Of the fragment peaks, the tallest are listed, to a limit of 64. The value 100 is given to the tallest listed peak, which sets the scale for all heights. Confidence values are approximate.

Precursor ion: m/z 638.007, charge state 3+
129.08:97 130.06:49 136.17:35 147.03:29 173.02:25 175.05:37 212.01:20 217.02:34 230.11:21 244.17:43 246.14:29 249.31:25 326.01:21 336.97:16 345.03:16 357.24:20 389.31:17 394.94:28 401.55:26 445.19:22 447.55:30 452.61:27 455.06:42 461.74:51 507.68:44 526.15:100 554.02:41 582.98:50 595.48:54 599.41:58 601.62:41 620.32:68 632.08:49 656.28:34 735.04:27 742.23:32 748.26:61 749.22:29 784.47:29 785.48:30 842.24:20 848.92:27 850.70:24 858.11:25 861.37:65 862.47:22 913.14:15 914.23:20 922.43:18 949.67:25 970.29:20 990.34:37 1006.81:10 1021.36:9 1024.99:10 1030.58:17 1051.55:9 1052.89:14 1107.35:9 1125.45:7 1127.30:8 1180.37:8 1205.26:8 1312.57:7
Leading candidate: SEVLRVTHELQAMRDK
Certainty: 99%
Share of listed intensity explained: 42% | Bonds covered: 9 of 15 | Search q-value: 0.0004 | Observed mass: 1910.999 Da | Order taken from the database: V3-L4, R5-T7, A12-D15
Explained peaks:
129.08: y1-H2O
147.03: y1
217.02: b2
461.74: b8^2
526.15: b9^2
582.98: b10^2
620.32: y5
632.08: precursor-H2O^3
742.23: y12^2
748.26: y6
749.22: y6 M+1
785.48: b7
848.92: y14^2
861.37: y7
862.47: y7 M+1
913.14: y15^2
922.43: b8
990.34: y8
1051.55: b9

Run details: The specimen is from Xenopus laevis. Proteins were cut into peptides with trypsin. Acquired on Orbitrap Fusion with HCD. Low-resolution MS/MS; allow 0.5 m/z on fragment masses.